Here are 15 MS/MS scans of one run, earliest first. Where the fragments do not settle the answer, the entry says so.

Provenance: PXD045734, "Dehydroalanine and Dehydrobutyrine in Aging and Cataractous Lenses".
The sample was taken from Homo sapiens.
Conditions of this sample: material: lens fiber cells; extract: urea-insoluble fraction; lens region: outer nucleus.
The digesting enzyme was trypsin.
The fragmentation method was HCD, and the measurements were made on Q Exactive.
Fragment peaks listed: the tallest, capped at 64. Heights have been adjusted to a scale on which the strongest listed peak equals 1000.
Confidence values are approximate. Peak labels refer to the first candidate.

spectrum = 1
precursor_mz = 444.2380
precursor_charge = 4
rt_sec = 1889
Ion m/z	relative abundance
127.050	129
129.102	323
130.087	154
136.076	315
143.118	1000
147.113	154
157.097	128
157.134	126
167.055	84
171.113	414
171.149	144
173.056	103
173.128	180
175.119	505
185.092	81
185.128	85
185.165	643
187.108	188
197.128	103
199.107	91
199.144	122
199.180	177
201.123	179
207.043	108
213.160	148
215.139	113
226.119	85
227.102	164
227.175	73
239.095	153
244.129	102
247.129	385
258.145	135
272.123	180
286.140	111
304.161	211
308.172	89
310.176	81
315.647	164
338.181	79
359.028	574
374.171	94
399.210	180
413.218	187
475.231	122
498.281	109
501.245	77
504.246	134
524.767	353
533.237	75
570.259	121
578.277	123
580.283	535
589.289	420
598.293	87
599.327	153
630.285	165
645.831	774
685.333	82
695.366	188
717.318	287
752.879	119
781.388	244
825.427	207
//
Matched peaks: 175.119 (y(1) +R), 304.161 (y(2) +E), 570.259 (y(4) +HE), 475.231 (y(7)^2 +H[+57.0215]GK), 524.767 (y(8)^2 +V), 589.289 (y(9)^2 +E), 645.831 (y(10)^2 +I), 695.366 (y(11)^2 +V), 752.879 (y(12)^2 +D), 781.388 (y(13)^2 +G), 213.160 (b(2) +VL), 580.283 (y(9)-H2O^2), 185.165 (a(2)), 272.123 (internal-GDV), 286.140 (internal-LGD)
Peptide candidates:
  VLGDVIEVH[+57.0215]GKHEER [40%]
  VLGDVIEVHGK[+57.0215]HEER [30%]
The site of the modification is ambiguous.

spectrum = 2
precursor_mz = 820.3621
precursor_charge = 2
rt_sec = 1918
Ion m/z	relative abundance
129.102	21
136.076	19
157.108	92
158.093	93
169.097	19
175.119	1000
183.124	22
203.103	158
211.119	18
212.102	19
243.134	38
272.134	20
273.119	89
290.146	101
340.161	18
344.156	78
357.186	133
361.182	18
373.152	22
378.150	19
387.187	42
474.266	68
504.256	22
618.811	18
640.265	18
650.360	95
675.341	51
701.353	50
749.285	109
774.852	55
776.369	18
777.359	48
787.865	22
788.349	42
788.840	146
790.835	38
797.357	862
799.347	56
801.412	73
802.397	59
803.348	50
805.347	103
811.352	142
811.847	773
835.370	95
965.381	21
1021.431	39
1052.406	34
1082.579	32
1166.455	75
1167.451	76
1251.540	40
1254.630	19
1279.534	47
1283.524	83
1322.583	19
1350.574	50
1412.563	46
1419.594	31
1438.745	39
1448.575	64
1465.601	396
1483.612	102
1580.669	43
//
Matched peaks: 175.119 (y(1) +R), 290.146 (y(2) +D), 361.182 (y(3) +A), 474.266 (y(4) +L), 675.341 (y(6) +SN), 835.370 (y(7) +C[+57.0215]), 1021.431 (y(9) +GE), 1283.524 (y(11) +FS[+27.9949]), 1412.563 (y(12) +E), 1483.612 (y(13) +A), 357.186 (b(3) +RAE), 504.256 (b(4) +F), 805.347 (b(7) +S[+27.9949]GE), 965.381 (b(8) +C[+57.0215]), 1052.406 (b(9) +S), 1166.455 (b(10) +N), 1279.534 (b(11) +L), 640.265 (b(11)^2), 1350.574 (b(12) +A), 1465.601 (b(13) +D), 157.108 (y(1)-H2O), 158.093 (y(1)-NH3), 272.134 (y(2)-H2O), 273.119 (y(2)-NH3), 344.156 (y(3)-NH3), 211.119 (b(2)-NH3), 340.161 (b(3)-NH3), 1448.575 (b(13)-NH3), 1251.540 (a(11)), 1322.583 (a(12)), 811.352 (precursor-H2O^2), 811.847 (precursor-NH3^2), 1167.451 (b(10) 13C)
Peptide candidates:
  RAEFS[+27.9949]GEC[+57.0215]SNLADR [90%]
PTMs: formylation on S5 and carbamidomethylation on C8; Molecular formula: C65H102N22O26S; Calculated mass: 1638.7056 Da; Matched intensity: 64%; Backbone bonds with an ion: 12 of 13; From protein: Beta-crystallin B1 (CRYBB1, P53674); Protein's organism: Homo sapiens

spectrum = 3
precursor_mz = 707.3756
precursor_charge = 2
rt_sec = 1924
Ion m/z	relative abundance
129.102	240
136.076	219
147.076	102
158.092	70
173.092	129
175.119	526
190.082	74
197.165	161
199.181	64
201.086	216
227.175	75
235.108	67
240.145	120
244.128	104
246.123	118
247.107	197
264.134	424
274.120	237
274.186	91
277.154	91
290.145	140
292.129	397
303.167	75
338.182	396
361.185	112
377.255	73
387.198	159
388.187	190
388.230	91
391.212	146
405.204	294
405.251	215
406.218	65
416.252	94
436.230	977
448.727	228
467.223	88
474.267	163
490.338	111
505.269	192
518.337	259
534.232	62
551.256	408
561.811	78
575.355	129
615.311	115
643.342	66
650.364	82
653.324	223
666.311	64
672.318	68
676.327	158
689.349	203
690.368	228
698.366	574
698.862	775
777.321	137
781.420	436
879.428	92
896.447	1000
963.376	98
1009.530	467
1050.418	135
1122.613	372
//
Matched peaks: 175.119 (y(1) +R), 338.182 (y(2) +Y), 467.223 (y(3) +E), 653.324 (y(4) +K[+58.0055]), 781.420 (y(5) +K), 391.212 (y(5)^2), 896.447 (y(6) +D), 448.727 (y(6)^2), 1009.530 (y(7) +L), 505.269 (y(7)^2), 1122.613 (y(8) +L), 561.811 (y(8)^2), 643.342 (y(9)^2 +Y), 292.129 (b(2) +QY), 474.267 (b(7)^2), 158.092 (y(1)-NH3), 879.428 (y(6)-NH3), 274.120 (b(2)-H2O), 387.198 (b(3)-H2O), 388.187 (b(3)-NH3), 615.311 (b(5)-H2O), 264.134 (a(2)), 698.366 (precursor-H2O^2), 698.862 (precursor-NH3^2), 199.181 (internal-LL-CO), 227.175 (internal-LL), 244.128 (internal-DK), 277.154 (internal-YL), 136.076 (Imm-Y)
Peptide candidates:
  QYLLDKK[+58.0055]EYR [75%]

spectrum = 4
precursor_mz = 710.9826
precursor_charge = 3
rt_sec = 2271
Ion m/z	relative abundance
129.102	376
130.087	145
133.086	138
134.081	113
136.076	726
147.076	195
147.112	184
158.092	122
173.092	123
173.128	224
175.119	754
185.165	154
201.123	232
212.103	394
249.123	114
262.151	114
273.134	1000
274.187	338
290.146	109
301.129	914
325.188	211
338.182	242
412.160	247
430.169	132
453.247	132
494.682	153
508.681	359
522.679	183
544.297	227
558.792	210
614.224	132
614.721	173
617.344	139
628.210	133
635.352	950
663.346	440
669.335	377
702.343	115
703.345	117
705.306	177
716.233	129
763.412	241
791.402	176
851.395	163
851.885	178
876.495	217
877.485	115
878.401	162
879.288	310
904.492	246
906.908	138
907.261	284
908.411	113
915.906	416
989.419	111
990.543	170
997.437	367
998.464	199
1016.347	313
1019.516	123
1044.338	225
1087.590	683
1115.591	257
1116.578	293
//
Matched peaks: 175.119 (y(1) +R), 262.151 (y(2) +S), 635.352 (y(5) +PYL), 763.412 (y(6) +Q), 876.495 (y(7) +L), 990.543 (y(8) +N), 1087.590 (y(9) +P), 544.297 (y(9)^2), 851.395 (y(14)^2), 915.906 (y(15)^2 +E), 997.437 (y(16)^2 +Y), 301.129 (b(2) +HY), 430.169 (b(3) +E), 1044.338 (b(8)), 522.679 (b(8)^2), 158.092 (y(1)-NH3), 617.344 (y(5)-H2O), 906.908 (y(15)-H2O^2), 412.160 (b(3)-H2O), 273.134 (a(2)), 1016.347 (a(8)), 705.306 (precursor-NH3^3), 173.128 (internal-LS-CO), 201.123 (internal-LS), 212.103 (internal-PN), 325.188 (internal-PNL), 453.247 (internal-PNLQ), 136.076 (Imm-Y)
Peptide candidates:
  HYEC[+57.0215]S[+27.9949]SDHPNLQPYLSR [40%]
  HYEC[+57.0215]SS[+27.9949]DHPNLQPYLSR [40%]
The site of the modification is ambiguous.

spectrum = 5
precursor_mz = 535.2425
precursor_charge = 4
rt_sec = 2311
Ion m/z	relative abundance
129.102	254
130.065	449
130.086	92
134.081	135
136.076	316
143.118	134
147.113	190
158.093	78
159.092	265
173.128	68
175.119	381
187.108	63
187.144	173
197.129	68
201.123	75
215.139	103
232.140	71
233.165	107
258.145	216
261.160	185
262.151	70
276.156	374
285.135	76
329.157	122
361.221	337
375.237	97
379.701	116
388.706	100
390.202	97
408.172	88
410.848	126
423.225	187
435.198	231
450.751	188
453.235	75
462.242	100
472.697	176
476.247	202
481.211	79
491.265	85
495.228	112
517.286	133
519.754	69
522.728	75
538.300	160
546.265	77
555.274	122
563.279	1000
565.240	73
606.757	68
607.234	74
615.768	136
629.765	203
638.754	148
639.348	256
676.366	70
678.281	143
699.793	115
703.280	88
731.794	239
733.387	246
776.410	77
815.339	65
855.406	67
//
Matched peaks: 175.119 (y(1) +R), 361.221 (y(3) +SV), 476.247 (y(4) +D), 563.279 (y(5) +S), 676.366 (y(6) +L), 733.387 (y(7) +G), 329.157 (b(3) +RGD), 678.281 (b(6) +YAD), 815.339 (b(7) +H), 408.172 (b(7)^2), 472.697 (b(8)^2 +Q[+0.9840]), 629.765 (b(10)^2 +QW), 703.280 (b(11)^2 +M[+15.9949]), 731.794 (b(12)^2 +G), 158.093 (y(1)-NH3), 258.145 (internal-GLS), 136.076 (Imm-Y), 159.092 (Imm-W)
Peptide candidates:
  RGDYADHQ[+0.9840]QWM[+15.9949]GLSDSVR [85%]
  RGDYADHQQ[+0.9840]WM[+15.9949]GLSDSVR [10%]
The site of the modification is ambiguous.
PTMs: deamidation on Q8 and oxidation on M11; Molecular formula: C89H132N28O32S; Calculated mass: 2136.9283 Da; Matched intensity: 42%; Backbone bonds with an ion: 11 of 17; From protein: Gamma-crystallin D (CRYGD, P07320); Protein's organism: Homo sapiens

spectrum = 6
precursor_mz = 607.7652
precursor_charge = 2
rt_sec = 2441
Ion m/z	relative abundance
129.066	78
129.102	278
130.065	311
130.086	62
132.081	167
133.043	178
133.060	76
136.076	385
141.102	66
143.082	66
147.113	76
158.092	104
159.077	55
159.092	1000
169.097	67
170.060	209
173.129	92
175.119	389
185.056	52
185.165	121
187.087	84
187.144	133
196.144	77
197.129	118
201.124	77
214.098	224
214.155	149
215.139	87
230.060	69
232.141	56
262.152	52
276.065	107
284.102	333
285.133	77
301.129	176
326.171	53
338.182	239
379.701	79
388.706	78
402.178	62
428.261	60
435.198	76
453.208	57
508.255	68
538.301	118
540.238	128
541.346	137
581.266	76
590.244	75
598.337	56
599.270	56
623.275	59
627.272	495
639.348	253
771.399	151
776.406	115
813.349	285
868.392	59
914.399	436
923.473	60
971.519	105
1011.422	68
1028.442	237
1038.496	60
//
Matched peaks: 175.119 (y(1) +R), 338.182 (y(2) +Y), 453.208 (y(3) +S[+27.9949]), 540.238 (y(4) +S), 627.272 (y(5) +S), 813.349 (y(6) +W), 914.399 (y(7) +T), 1028.442 (y(8) +N), 301.129 (b(2) +WN), 402.178 (b(3) +T), 158.092 (y(1)-NH3), 435.198 (y(3)-H2O), 1011.422 (y(8)-NH3), 284.102 (b(2)-NH3), 136.076 (Imm-Y), 159.092 (Imm-W)
Peptide candidates:
  WNTWSSS[+27.9949]YR [85%]
  WNTWSS[+27.9949]SYR [5%]
The site of the modification is ambiguous.
PTMs: formylation on S7; Molecular formula: C55H71N15O17; Calculated mass: 1213.5152 Da; Matched intensity: 47%; Backbone bonds with an ion: 8 of 8; From protein: Beta-crystallin B1 (CRYBB1, P53674); Protein's organism: Homo sapiens

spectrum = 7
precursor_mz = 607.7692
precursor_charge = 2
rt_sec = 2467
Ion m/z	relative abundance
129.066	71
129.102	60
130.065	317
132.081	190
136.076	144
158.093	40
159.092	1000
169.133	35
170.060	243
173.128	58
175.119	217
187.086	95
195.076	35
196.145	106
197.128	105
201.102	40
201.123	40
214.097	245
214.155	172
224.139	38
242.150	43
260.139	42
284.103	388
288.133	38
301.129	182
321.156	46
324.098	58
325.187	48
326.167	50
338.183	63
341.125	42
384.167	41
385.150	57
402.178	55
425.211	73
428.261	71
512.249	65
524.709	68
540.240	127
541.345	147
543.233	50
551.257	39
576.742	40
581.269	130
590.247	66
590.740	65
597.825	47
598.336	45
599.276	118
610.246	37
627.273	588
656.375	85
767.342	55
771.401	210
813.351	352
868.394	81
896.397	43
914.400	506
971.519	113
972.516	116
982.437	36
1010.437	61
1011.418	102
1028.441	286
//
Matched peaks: 175.119 (y(1) +R), 338.183 (y(2) +Y), 425.211 (y(3) +S), 540.240 (y(4) +S[+27.9949]), 627.273 (y(5) +S), 813.351 (y(6) +W), 914.400 (y(7) +T), 1028.441 (y(8) +N), 301.129 (b(2) +WN), 402.178 (b(3) +T), 158.093 (y(1)-NH3), 321.156 (y(2)-NH3), 610.246 (y(5)-NH3), 896.397 (y(7)-H2O), 1010.437 (y(8)-H2O), 1011.418 (y(8)-NH3), 284.103 (b(2)-NH3), 384.167 (b(3)-H2O), 385.150 (b(3)-NH3), 260.139 (internal-TW-CO), 288.133 (internal-TW), 136.076 (Imm-Y), 159.092 (Imm-W)
Peptide candidates:
  WNTWSS[+27.9949]SYR [65%]
  WNTWS[+27.9949]SSYR [15%]
  WNTWSSS[+27.9949]YR [5%]
The site of the modification is ambiguous.
From protein: Beta-crystallin B1 (CRYBB1, P53674); Protein's organism: Homo sapiens

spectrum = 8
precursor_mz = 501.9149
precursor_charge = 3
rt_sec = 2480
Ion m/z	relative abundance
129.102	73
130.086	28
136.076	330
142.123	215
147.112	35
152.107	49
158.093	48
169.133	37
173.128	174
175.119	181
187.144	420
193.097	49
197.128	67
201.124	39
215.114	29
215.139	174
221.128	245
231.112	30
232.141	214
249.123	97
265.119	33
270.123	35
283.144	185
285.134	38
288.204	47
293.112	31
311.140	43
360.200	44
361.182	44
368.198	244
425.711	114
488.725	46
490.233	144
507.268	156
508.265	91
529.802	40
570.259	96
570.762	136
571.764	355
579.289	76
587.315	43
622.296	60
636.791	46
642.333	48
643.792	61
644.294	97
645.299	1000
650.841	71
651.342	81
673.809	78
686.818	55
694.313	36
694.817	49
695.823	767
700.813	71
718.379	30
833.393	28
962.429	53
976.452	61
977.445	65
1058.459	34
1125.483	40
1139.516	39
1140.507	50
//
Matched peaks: 175.119 (y(1) +R), 232.141 (y(2) +G), 361.182 (y(3) +Q[+0.9840]), 579.289 (y(5) +AF), 368.198 (y(6)^2 +R), 425.711 (y(7)^2 +D), 490.233 (y(8)^2 +E), 571.764 (y(9)^2 +Y), 645.299 (y(10)^2 +F), 695.823 (y(11)^2 +T), 215.139 (b(2) +IT), 158.093 (y(1)-NH3), 215.114 (y(2)-NH3), 833.393 (y(7)-NH3), 962.429 (y(8)-NH3), 686.818 (y(11)-H2O^2), 197.128 (b(2)-H2O), 187.144 (a(2)), 221.128 (internal-TF-CO), 231.112 (internal-TF-H2O), 249.123 (internal-TF), 265.119 (internal-YE-CO), 283.144 (internal-FY-CO), 293.112 (internal-YE), 311.140 (internal-FY), 136.076 (Imm-Y)
Peptide candidates:
  ITFYEDRAFQ[+0.9840]GR [90%]
PTMs: deamidation on Q10; Molecular formula: C68H98N18O21; Calculated mass: 1502.7154 Da; Matched intensity: 67%; Backbone bonds with an ion: 10 of 11

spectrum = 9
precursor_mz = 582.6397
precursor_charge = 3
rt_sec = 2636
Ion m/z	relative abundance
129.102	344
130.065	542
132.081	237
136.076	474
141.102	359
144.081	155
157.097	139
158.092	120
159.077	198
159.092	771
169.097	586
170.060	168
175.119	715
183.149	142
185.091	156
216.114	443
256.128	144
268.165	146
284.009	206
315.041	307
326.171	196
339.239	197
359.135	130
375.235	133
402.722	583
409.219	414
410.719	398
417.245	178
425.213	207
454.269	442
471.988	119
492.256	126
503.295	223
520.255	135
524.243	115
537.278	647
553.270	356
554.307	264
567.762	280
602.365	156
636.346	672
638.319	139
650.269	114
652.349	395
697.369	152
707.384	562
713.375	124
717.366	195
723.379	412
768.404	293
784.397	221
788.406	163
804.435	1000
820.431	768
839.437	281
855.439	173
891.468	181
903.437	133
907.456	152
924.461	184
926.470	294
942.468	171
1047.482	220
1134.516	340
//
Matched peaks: 175.119 (y(1) +R), 409.219 (y(3) +SF), 537.278 (y(4) +Q), 636.346 (y(5) +V), 707.384 (y(6) +A), 804.435 (y(7) +P), 402.722 (y(7)^2), 891.468 (y(8) +S), 339.239 (b(3) +KPI), 454.269 (b(4) +D), 784.397 (b(7) +W[+15.9949]GA), 855.439 (b(8) +A), 942.468 (b(9) +S), 158.092 (y(1)-NH3), 924.461 (b(9)-H2O), 256.128 (internal-ASP), 268.165 (internal-PAV), 326.171 (internal-PID), 159.092 (Imm-W)
Peptide candidates:
  KPIDW[+15.9949]GAASPAVQSFR [25%]
  KPIDWGAASP[+15.9949]AVQSFR [25%]
The site of the modification is ambiguous.

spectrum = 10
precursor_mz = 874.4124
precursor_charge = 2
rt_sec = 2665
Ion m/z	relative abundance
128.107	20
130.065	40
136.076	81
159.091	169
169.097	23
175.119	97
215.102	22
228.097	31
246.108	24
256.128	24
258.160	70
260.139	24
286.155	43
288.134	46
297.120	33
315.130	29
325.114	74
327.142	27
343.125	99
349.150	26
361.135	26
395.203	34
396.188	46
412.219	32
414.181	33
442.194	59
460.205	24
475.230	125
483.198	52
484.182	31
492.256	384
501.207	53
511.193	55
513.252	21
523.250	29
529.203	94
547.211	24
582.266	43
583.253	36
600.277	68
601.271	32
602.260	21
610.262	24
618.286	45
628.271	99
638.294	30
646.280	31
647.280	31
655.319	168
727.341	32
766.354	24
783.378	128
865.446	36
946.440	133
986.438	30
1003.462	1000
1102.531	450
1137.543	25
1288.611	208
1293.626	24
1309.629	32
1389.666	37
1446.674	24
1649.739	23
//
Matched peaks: 175.119 (y(1) +R), 395.203 (y(3) +GY), 492.256 (y(4) +P), 655.319 (y(5) +Y), 783.378 (y(6) +Q), 946.440 (y(7) +Y), 1003.462 (y(8) +G), 1102.531 (y(9) +V), 1288.611 (y(10) +W), 1389.666 (y(11) +T), 1446.674 (y(12) +G), 215.102 (b(2) +VS[+27.9949]), 460.205 (b(5) +SGT), 646.280 (b(6) +W), 475.230 (y(4)-NH3), 638.294 (y(5)-NH3), 766.354 (y(6)-NH3), 986.438 (y(8)-NH3), 442.194 (b(5)-H2O), 628.271 (b(6)-H2O), 727.341 (b(7)-H2O), 618.286 (a(6)), 228.097 (internal-SGT-H2O), 246.108 (internal-SGT), 258.160 (internal-WV-CO), 260.139 (internal-TW-CO), 286.155 (internal-WV), 288.134 (internal-TW), 349.150 (internal-GYQ), 361.135 (internal-S[+27.9949]SGT), 136.076 (Imm-Y), 159.091 (Imm-W)
Peptide candidates:
  VS[+27.9949]SGTWVGYQYPGYR [55%]
  VSS[+27.9949]GTWVGYQYPGYR [30%]
The site of the modification is ambiguous.
From protein: Beta-crystallin B1 (CRYBB1, P53674); Protein's organism: Homo sapiens

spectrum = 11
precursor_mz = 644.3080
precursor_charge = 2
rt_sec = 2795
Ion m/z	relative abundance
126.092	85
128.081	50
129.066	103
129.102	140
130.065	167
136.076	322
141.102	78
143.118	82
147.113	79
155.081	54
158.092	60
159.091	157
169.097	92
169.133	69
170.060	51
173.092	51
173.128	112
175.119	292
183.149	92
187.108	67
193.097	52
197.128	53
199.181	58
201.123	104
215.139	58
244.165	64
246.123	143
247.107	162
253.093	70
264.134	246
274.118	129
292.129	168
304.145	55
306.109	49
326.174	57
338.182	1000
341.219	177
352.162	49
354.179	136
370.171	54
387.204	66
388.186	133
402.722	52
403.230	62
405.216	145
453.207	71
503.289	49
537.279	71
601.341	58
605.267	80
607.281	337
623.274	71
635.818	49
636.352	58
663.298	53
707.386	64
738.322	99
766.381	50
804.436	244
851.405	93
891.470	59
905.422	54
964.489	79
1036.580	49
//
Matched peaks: 175.119 (y(1) +R), 338.182 (y(2) +Y), 453.207 (y(3) +D), 623.274 (y(5) +P[+15.9949]G), 292.129 (b(2) +QY), 405.216 (b(3) +L), 158.092 (y(1)-NH3), 605.267 (y(5)-H2O), 274.118 (b(2)-H2O), 387.204 (b(3)-H2O), 388.186 (b(3)-NH3), 264.134 (a(2)), 136.076 (Imm-Y)
Peptide candidates:
  QYLLM[+15.9949]P[+15.9949]GDYR [65%]

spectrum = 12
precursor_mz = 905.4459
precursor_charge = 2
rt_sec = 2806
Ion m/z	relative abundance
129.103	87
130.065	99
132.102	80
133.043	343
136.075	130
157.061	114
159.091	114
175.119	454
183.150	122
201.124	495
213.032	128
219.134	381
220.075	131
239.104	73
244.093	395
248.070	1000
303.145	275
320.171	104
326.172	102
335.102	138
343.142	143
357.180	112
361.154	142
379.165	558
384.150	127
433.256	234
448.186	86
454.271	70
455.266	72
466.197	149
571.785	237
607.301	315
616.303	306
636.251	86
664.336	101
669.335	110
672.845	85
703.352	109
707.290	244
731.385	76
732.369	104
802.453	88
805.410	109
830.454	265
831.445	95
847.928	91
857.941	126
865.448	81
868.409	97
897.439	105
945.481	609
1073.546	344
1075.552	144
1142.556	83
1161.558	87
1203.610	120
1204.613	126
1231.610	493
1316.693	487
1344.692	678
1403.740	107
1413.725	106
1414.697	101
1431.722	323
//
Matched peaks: 132.102 (y(1) +L), 219.134 (y(2) +S), 379.165 (y(3) +C[+57.0215]), 466.197 (y(4) +S), 320.171 (b(2) +YR), 433.256 (b(3) +L), 731.385 (b(6) +PSN), 830.454 (b(7) +V), 945.481 (b(8) +D), 1073.546 (b(9) +Q), 1231.610 (b(11) +SA), 616.303 (b(11)^2), 1344.692 (b(12) +L), 672.845 (b(12)^2), 1431.722 (b(13) +S), 201.124 (y(2)-H2O), 361.154 (y(3)-H2O), 448.186 (y(4)-H2O), 303.145 (b(2)-NH3), 1142.556 (b(10)-H2O), 571.785 (b(10)-H2O^2), 607.301 (b(11)-H2O^2), 664.336 (b(12)-NH3^2), 1413.725 (b(13)-H2O), 1414.697 (b(13)-NH3), 802.453 (a(7)), 1203.610 (a(11)), 1316.693 (a(12)), 220.075 (internal-SC[+57.0215]-CO), 244.093 (internal-DQ), 248.070 (internal-SC[+57.0215]), 335.102 (internal-SC[+57.0215]S), 133.043 (Imm-C(cam)), 136.075 (Imm-Y), 1204.613 (a(11) 13C)
Peptide candidates:
  YRLPSNVDQSALSC[+57.0215]SL [99%]
PTMs: carbamidomethylation on C14; Molecular formula: C76H124N22O27S; Calculated mass: 1808.8727 Da; Matched intensity: 73%; Backbone bonds with an ion: 11 of 15; From protein: Alpha-crystallin A chain (CRYAA, P02489); Protein's organism: Homo sapiens

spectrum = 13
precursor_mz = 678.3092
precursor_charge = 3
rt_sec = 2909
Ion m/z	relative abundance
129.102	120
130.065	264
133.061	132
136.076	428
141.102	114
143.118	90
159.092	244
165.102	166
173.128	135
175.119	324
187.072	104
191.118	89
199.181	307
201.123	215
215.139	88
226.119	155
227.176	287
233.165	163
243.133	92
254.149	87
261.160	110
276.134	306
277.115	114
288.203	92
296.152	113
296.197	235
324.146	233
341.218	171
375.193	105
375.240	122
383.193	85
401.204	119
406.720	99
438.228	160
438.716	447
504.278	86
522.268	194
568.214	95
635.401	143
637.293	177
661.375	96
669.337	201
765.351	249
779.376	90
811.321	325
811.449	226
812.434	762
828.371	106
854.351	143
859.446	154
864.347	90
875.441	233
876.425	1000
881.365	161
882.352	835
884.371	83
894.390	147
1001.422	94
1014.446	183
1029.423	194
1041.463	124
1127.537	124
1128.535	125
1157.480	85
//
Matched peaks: 175.119 (y(1) +R), 288.203 (y(2) +L), 504.278 (y(4) +Q[+0.9840]S), 779.376 (y(6) +QM[+15.9949]), 876.425 (y(7) +P), 438.716 (y(7)^2), 324.146 (b(2) +HW), 568.214 (b(4) +N[+0.9840]E), 811.321 (b(6) +WG), 882.352 (b(7) +A), 1029.423 (b(8) +F), 1157.480 (b(9) +Q), 406.720 (y(7)-CH4SO^2), 864.347 (b(7)-H2O), 296.152 (a(2)), 1001.422 (a(8)), 276.134 (internal-GAF), 159.092 (Imm-W)
Peptide candidates:
  HWN[+0.9840]EWGAFQPQM[+15.9949]Q[+0.9840]SLR [95%]
PTMs: deamidation on N3, oxidation on M12 and deamidation on Q13; Molecular formula: C91H125N25O27S; Calculated mass: 2031.8897 Da; Matched intensity: 38%; Backbone bonds with an ion: 10 of 15; From protein: Beta-crystallin B1 (CRYBB1, P53674); Protein's organism: Homo sapiens

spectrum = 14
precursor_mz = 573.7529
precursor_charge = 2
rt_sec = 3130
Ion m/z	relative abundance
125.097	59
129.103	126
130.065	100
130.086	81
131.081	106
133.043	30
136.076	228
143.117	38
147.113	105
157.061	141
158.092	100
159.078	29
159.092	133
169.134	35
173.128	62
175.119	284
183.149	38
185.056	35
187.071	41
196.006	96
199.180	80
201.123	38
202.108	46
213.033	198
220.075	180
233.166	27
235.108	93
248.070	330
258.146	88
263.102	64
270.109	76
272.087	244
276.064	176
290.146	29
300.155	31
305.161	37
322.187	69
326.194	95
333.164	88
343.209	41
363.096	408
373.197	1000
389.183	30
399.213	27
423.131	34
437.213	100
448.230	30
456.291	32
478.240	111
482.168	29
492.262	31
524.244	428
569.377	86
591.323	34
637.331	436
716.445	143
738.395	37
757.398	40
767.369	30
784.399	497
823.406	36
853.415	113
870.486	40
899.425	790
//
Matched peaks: 175.119 (y(1) +R), 322.187 (y(2) +F), 437.213 (y(3) +S[+27.9949]), 524.244 (y(4) +S), 637.331 (y(5) +L), 784.399 (y(6) +F), 899.425 (y(7) +D), 248.070 (b(2) +SC[+57.0215]), 363.096 (b(3) +D), 158.092 (y(1)-NH3), 305.161 (y(2)-NH3), 767.369 (y(6)-NH3), 220.075 (a(2)), 173.128 (internal-LS-CO), 201.123 (internal-LS), 235.108 (internal-DF-CO), 263.102 (internal-DF), 276.064 (internal-C[+57.0215]D), 423.131 (internal-C[+57.0215]DF), 133.043 (Imm-C(cam))
Peptide candidates:
  SC[+57.0215]DFLSS[+27.9949]FR [85%]
PTMs: carbamidomethylation on C2 and formylation on S7; Molecular formula: C49H71N13O17S; Calculated mass: 1145.4812 Da; Matched intensity: 50%; Backbone bonds with an ion: 7 of 8; From protein: Serpin B6 (SERPINB6, P35237); Protein's organism: Homo sapiens

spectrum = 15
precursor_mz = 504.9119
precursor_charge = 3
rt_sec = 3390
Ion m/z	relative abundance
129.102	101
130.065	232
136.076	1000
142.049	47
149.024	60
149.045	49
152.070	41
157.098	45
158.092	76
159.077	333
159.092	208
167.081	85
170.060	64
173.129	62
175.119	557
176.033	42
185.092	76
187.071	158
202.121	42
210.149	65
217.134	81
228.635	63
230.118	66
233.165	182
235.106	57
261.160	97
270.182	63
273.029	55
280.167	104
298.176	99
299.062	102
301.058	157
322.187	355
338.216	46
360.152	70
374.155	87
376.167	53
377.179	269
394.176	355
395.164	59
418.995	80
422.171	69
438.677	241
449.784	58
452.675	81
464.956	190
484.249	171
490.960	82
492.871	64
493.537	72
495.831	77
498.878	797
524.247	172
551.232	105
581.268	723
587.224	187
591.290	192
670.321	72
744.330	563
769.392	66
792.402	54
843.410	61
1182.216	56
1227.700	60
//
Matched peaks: 175.119 (y(1) +R), 377.179 (y(3) +SD), 524.247 (y(4) +F), 581.268 (y(5) +G), 744.330 (y(6) +Y), 843.410 (y(7) +V), 187.071 (b(2) +DA), 484.249 (b(5) +PSL), 670.321 (b(6) +W), 769.392 (b(7) +V), 158.092 (y(1)-NH3), 360.152 (y(3)-NH3), 159.077 (a(2)), 157.098 (internal-PS-CO), 167.081 (internal-PS-H2O), 185.092 (internal-PS), 280.167 (internal-PSL-H2O), 298.176 (internal-PSL), 136.076 (Imm-Y), 159.092 (Imm-W)
Peptide candidates:
  DAPSLWVYGFSDR [99%]
PTMs: none; Molecular formula: C70H97N17O21; Calculated mass: 1511.7045 Da; Matched intensity: 49%; Backbone bonds with an ion: 8 of 12; From protein: Beta-crystallin B1 (CRYBB1, P53674); Protein's organism: Homo sapiens